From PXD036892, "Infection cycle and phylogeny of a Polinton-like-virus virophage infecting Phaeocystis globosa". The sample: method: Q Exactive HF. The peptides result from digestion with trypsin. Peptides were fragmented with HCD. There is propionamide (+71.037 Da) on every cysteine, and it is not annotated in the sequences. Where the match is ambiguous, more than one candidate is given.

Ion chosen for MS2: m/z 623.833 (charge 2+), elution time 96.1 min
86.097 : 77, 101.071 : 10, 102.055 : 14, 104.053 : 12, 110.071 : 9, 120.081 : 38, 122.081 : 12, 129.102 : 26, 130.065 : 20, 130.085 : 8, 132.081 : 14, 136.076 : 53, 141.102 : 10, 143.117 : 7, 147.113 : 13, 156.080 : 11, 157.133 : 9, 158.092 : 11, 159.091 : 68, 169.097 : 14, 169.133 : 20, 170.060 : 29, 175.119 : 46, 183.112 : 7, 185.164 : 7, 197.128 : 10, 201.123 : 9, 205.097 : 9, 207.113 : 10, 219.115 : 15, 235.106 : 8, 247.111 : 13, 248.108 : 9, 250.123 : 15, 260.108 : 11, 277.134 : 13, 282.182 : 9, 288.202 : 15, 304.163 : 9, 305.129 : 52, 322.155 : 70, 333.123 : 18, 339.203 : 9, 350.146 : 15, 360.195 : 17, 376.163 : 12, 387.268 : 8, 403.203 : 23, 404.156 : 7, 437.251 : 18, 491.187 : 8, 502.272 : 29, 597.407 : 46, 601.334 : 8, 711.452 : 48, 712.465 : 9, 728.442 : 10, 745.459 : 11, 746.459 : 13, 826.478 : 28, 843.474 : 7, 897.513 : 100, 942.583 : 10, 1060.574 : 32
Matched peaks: y1 at 175.12 | y2 at 288.20 | y3 at 387.27 | y5 at 597.41 | y6 at 711.45 | y7 at 826.48 | y8 at 897.51 | y9 at 1060.57 | b2 at 350.15 | y1-NH3 at 158.09 | a2 at 322.16 | int(YA-CO) at 207.11 | int(YA) at 235.11 | Imm-L/I at 86.10 | Imm-Y at 136.08 | Imm-W at 159.09
Peptide call: WYADNPLVLR
Estimated probability: 99%
Could also be: none
Explained intensity: 49%
Bonds covered: 8 of 9
Order not shown by the fragments: P6-L7